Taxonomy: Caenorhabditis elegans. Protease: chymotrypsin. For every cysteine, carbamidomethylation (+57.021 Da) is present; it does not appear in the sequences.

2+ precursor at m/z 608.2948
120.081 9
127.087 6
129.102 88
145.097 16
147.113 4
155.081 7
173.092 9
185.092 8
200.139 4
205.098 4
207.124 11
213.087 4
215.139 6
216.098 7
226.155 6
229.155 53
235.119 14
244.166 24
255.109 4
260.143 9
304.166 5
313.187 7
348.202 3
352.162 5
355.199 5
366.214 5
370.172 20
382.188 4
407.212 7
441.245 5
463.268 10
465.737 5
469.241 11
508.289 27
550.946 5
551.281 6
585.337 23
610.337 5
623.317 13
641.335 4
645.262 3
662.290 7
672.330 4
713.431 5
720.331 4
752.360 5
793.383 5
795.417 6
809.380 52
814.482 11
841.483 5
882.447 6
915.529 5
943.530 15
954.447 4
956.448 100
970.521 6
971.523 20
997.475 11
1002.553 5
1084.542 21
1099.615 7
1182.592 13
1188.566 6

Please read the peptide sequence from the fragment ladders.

The precursor sits at m/z 608.2948 with charge 2+, so the neutral mass is 1214.575 Da.

With water plus a proton (19.018) as the starting point, the y ladder from the C-terminus reads:
y ion 508.289: +489.271 = a stretch of undetermined residues
y ion 623.317: +115.028 = D
y ion 752.360: +129.043 = E
y ion 809.380: +57.020 = G
y ion 956.448: +147.068 = F
y ion 1084.542: +128.094 = K
From: last y ion; to: whole peptide (MH+); difference: 131.04 = M

With a proton (1.007) as the starting point, the b ladder from the N-terminus reads:
b2 260.143: +259.136 = a mass that would fit K + M
b3 407.212: +147.069 = F

These singly charged ions give only part of the sequence: MKFGED[489.271 Da].

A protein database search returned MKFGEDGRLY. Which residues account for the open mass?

GRLY weighs 489.270, for the gap of 489.271.
Total: 1214.575 Da calculated, 1214.575 Da from the precursor.

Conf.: secure
Peak identities: [(120.08, "imm. F"), (260.14, "b2"), (407.21, "b3"), (508.29, "y4"), (623.32, "y5"), (752.36, "y6"), (809.38, "y7"), (956.45, "y8"), (1084.54, "y9")]